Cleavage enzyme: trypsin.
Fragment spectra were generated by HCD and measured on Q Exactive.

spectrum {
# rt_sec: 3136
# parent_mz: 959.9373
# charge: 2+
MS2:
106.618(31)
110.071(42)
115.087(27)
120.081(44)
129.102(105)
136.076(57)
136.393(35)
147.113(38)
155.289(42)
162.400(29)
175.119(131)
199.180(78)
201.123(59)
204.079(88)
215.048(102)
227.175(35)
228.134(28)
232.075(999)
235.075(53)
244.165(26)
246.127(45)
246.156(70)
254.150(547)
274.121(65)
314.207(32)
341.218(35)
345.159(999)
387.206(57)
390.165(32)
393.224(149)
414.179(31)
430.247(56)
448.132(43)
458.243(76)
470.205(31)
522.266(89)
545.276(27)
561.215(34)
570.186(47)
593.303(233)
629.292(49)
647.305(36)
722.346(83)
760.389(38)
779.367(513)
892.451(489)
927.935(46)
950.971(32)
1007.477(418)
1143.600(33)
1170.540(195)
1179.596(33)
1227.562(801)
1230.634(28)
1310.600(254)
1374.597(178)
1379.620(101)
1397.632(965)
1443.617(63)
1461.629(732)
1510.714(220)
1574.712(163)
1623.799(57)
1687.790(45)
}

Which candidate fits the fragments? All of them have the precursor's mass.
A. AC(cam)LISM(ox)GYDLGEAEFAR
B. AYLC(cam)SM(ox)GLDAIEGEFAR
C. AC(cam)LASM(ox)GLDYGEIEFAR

Answer: A

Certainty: near certain, 99%
Fragment matches: 175.119 = y(1), 246.156 = y(2), 393.224 = y(3), 522.266 = y(4), 593.303 = y(5), 722.346 = y(6), 779.367 = y(7), 892.451 = y(8), 1007.477 = y(9), 1170.540 = y(10), 1227.562 = y(11), 1374.597 = y(12), 1461.629 = y(13), 1574.712 = y(14), 1687.790 = y(15), 232.075 = b(2), 345.159 = b(3), 458.243 = b(4), 545.276 = b(5), 1310.600 = y(12)-CH4SO, 1397.632 = y(13)-CH4SO, 1443.617 = y(13)-H2O, 1510.714 = y(14)-CH4SO, 1623.799 = y(15)-CH4SO, 204.079 = a(2), 430.247 = a(4), 927.935 = precursor-CH4SO++, 199.180 = internal LI-CO, 201.123 = internal IS, 227.175 = internal LI, 235.075 = internal SM(ox), 246.127 = internal C(cam)L-CO, 274.121 = internal C(cam)L, 314.207 = internal LIS, 387.206 = internal C(cam)LI, 120.081 = F immonium, 136.076 = Y immonium